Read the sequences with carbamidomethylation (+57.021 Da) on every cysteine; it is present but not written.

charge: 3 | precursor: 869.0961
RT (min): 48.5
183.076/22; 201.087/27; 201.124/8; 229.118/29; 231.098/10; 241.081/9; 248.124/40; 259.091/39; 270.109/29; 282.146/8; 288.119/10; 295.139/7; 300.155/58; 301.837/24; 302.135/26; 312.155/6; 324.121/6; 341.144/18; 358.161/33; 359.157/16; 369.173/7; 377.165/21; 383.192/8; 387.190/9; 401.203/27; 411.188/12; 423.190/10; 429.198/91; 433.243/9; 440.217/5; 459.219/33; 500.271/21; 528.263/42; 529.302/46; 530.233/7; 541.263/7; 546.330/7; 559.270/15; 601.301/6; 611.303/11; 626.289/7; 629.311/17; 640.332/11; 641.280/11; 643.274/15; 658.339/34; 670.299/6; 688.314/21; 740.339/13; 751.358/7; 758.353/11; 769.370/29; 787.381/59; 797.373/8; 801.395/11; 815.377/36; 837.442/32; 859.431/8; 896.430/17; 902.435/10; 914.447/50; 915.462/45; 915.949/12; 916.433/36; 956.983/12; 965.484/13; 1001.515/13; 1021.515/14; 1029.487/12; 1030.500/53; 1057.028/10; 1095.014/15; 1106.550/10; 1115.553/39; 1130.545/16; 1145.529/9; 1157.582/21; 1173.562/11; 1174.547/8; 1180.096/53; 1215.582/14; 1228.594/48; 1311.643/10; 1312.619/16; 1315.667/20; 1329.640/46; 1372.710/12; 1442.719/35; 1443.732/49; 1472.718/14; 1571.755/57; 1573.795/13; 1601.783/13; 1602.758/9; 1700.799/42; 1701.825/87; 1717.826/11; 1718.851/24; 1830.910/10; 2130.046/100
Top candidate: AVEEVTEGVKDATLEEKTEAVEASA
Confidence: 0.98
PTMs: none
Monoisotopic mass: 2604.2654 Da
Mass error: +0.4 ppm
Share of listed intensity explained: 62%
Backbone bonds with an ion: 17 of 24
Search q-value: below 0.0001
Protein match: Nuclear segregation protein (SMACR_01685, A0A8S9A1Y0)
Organism: Sordaria macrospora
Peak assignments:
int(EA-H2O): 183.076
int(EA): 201.087
int(VT): 201.124
int(VE): 229.118
int(TE): 231.098
int(EE-H2O): 241.081
y3: 248.124
int(EE): 259.091
int(TEG-H2O): 270.109
b3-H2O: 282.146
int(TEG): 288.119
b3: 300.155
int(TEA): 302.135
int(VEE): 358.161
y4-H2O: 359.157
y4: 377.165
a4: 401.203
b4-H2O: 411.188
b4: 429.198
a5: 500.271
b5: 528.263
b6-H2O: 611.303
b6: 629.311
b7-H2O: 740.339
b7: 758.353
a8: 787.381
b8-H2O: 797.373
b8: 815.377
b9-H2O: 896.430
b9: 914.447
y18-H2O++: 915.462
y18-NH3++: 915.949
b18-NH3++: 956.983
b18++: 965.484
y20-H2O++: 1030.500
b20-NH3++: 1057.028
b21-NH3++: 1106.550
y11-H2O: 1145.529
b11: 1157.582
b12: 1228.594
b13-H2O: 1311.643
b13-NH3: 1312.619
b13: 1329.640
b14: 1442.719
b14 isotope: 1443.732
b15: 1571.755
b16: 1700.799
y18-NH3: 1830.910
b20: 2130.046

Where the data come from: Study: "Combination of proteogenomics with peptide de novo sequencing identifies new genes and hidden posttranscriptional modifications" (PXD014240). Sample species: Sordaria macrospora. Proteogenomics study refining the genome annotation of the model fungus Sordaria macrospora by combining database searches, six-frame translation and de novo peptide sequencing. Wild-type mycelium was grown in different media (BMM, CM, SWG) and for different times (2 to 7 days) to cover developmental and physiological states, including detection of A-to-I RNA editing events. Recorded for this sample: strain: R19027 (wild type); genotype: wild type; genome: PRJNA391581; material: mycelium; time: 7 days; medium: BMM liquid medium; method: trypsin digestion, pH 8. Proteolysis: trypsin.